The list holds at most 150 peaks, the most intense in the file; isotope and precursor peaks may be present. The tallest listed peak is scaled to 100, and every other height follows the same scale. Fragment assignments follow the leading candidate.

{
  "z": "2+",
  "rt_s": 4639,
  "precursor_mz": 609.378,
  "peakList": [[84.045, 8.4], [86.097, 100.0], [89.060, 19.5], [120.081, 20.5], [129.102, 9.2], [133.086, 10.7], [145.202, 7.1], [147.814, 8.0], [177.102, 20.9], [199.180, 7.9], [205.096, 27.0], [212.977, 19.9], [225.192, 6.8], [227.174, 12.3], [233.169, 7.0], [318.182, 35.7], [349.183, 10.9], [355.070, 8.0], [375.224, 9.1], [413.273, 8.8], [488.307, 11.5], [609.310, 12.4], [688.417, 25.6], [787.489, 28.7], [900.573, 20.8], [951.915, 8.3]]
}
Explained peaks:
375.22,y3+ +VEK
488.31,y4+ +L
688.42,y6+ +TV
787.49,y7+ +V
900.57,y8+ +L
205.10,b2+ +GF
318.18,b3+ +I
129.10,y1-H2O+
177.10,a2+
199.18,internal IL-CO
227.17,internal IL
413.27,internal LVTV
84.05,E-H2O immonium
86.10,L/I immonium
120.08,F immonium
Candidates: {"GFILVTVLVEK": "99%"}
Molecular formula: C59H100N12O15 | Calculated monoisotopic mass: 1216.7431 Da | Bond coverage: 6 of 10 | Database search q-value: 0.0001 | Protein match: Indoleamine 2,3-dioxygenase 2 (IDO2, E1BPE1) | Protein positions: 166-176 | Taxon: Bos taurus | Precursor neutral mass: 1216.741 Da | Stretches of unproven order: G1-F2, T6-V7, V9-K11

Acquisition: Source organism: Bos taurus. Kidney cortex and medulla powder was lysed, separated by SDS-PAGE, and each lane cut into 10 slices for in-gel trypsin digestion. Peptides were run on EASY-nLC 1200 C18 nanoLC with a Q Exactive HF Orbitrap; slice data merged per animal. Recorded for this sample: strain: German Holstein; material: kidney cortex and medulla; medium: total mixed ration, 15% crude protein. The protease used was trypsin. The instrument was Q Exactive HF.